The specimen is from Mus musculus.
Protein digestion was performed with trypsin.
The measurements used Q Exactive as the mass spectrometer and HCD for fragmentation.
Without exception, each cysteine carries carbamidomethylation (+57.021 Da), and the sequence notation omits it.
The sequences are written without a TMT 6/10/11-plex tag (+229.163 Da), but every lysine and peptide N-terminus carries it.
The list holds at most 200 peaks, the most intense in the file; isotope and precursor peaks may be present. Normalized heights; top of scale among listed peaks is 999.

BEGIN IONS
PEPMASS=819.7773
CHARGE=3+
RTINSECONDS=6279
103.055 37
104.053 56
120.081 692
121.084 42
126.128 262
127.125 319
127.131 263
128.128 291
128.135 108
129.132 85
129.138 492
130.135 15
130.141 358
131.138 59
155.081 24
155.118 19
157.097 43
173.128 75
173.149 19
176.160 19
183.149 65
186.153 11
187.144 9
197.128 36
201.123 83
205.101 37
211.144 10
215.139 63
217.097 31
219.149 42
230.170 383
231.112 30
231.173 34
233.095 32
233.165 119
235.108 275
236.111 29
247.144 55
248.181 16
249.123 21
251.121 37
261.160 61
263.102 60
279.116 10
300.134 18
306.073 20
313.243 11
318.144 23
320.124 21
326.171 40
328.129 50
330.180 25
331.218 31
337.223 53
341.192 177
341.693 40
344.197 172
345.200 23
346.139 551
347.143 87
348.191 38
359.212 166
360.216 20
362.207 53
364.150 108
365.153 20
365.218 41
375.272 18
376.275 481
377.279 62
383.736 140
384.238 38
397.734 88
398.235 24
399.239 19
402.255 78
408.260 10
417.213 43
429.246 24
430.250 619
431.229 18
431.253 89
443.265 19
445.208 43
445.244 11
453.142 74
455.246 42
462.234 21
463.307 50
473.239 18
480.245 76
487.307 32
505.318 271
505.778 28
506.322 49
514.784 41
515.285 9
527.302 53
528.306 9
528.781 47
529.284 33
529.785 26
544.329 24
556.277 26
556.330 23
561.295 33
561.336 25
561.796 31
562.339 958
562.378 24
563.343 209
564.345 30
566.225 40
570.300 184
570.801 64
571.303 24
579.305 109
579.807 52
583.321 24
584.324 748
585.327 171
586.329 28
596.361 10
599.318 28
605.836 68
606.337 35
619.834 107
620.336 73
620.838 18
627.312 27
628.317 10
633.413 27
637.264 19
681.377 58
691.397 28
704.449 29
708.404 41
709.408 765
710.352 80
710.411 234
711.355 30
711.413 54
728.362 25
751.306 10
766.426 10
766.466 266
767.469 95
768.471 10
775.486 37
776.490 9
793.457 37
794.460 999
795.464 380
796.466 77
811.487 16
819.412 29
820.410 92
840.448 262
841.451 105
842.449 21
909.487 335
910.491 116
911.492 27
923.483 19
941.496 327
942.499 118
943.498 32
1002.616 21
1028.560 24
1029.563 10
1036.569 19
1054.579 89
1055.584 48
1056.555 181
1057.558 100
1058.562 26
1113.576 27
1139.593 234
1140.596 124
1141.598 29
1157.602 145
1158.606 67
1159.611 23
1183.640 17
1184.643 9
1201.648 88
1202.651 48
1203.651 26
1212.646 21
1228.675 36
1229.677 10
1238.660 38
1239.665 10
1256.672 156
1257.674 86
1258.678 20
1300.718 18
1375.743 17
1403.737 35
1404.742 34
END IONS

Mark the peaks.
104.053 = immonium M, 120.081 = immonium F, 121.084 = immonium F isotope, 126.128 = reporter, 127.125 = reporter, 127.131 = reporter, 128.128 = reporter, 128.135 = reporter, 129.132 = reporter, 129.138 = reporter, 130.135 = reporter, 130.141 = reporter, 131.138 = reporter, 155.081 = int(PG), 173.128 = int(TV-CO), 183.149 = int(PI-CO), 187.144 = int(LT-CO), 197.128 = int(LT-H2O), 201.123 = int(TV), 205.101 = int(TM-CO), 211.144 = int(PI), 215.139 = int(LT), 219.149 = int(VF-CO), 230.170 = whole tag, 231.112 = int(FT-H2O), 231.173 = whole tag isotope, 233.095 = int(TM), 233.165 = int(FL-CO), 235.108 = int(N[Deamidated]F-CO), 236.111 = int(N[Deamidated]F-CO) isotope, 247.144 = int(VF), 249.123 = int(FT), 251.121 = int(MF-CO), 261.160 = int(FL), 263.102 = int(N[Deamidated]F), 279.116 = int(MF), 326.171 = int(PIN[Deamidated]), 330.180 = int(FTV-H2O), 331.218 = a1, 344.197 = int(FLT-H2O), 345.200 = int(FLT-H2O) isotope, 346.139 = int(N[Deamidated]FT-H2O), 347.143 = int(N[Deamidated]FT-H2O) isotope, 348.191 = int(FTV), 359.212 = b1, 360.216 = b1 isotope, 362.207 = int(FLT), 364.150 = int(N[Deamidated]FT), 365.153 = int(N[Deamidated]FT) isotope, 365.218 = int(PGPI), 376.275 = y1, 377.279 = y1 isotope, 402.255 = a2, 430.250 = b2, 431.253 = b2 isotope, 473.239 = int(PIN[Deamidated]F), 480.245 = int(PGPIN[Deamidated]), 487.307 = y2-H2O, 505.318 = y2, 506.322 = y2 isotope, 527.302 = b3, 528.306 = b3 isotope, 544.329 = y3-H2O, 556.330 = a4, 562.339 = y3, 563.343 = y3 isotope, 564.345 = y3 2nd isotope, 584.324 = b4, 585.327 = b4 isotope, 586.329 = b4 2nd isotope, 627.312 = int(PGPIN[Deamidated]F), 628.317 = int(PGPIN[Deamidated]F) isotope, 681.377 = b5, 691.397 = y4-H2O, 709.408 = y4, 710.411 = y4 isotope, 711.413 = y4 2nd isotope, 766.466 = a6, 767.469 = a6 isotope, 768.471 = a6 2nd isotope, 794.460 = b6, 795.464 = b6 isotope, 796.466 = b6 2nd isotope, 840.448 = y5, 841.451 = y5 isotope, 842.449 = y5 2nd isotope, 909.487 = b7, 910.491 = b7 isotope, 911.492 = b7 2nd isotope, 923.483 = y6-H2O, 941.496 = y6, 942.499 = y6 isotope, 943.498 = y6 2nd isotope, 1028.560 = a8, 1029.563 = a8 isotope, 1036.569 = y7-H2O, 1054.579 = y7, 1055.584 = y7 isotope, 1056.555 = b8, 1057.558 = b8 isotope, 1058.562 = b8 2nd isotope, 1139.593 = b9-H2O, 1140.596 = b9-H2O isotope, 1141.598 = b9-H2O 2nd isotope, 1157.602 = b9, 1158.606 = b9 isotope, 1159.611 = b9 2nd isotope, 1183.640 = y8-H2O, 1184.643 = y8-H2O isotope, 1201.648 = y8, 1202.651 = y8 isotope, 1203.651 = y8 2nd isotope, 1228.675 = a10, 1229.677 = a10 isotope, 1238.660 = b10-H2O, 1239.665 = b10-H2O isotope, 1256.672 = b10, 1257.674 = b10 isotope, 1258.678 = b10 2nd isotope, 1300.718 = y9, 1375.743 = a11, 1403.737 = b11, 1404.742 = b11 isotope

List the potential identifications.
EAPGPIN[Deamidated]FTVFLTMFGEK (very strong, 99%)

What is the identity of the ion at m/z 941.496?
The peak at m/z 941.496 comes from y6, that is, the last 6 residues (TMFGEK), charge 1+.

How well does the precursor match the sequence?
Compared with the calculated m/z (819.7762), the error amounts to +1.4 ppm.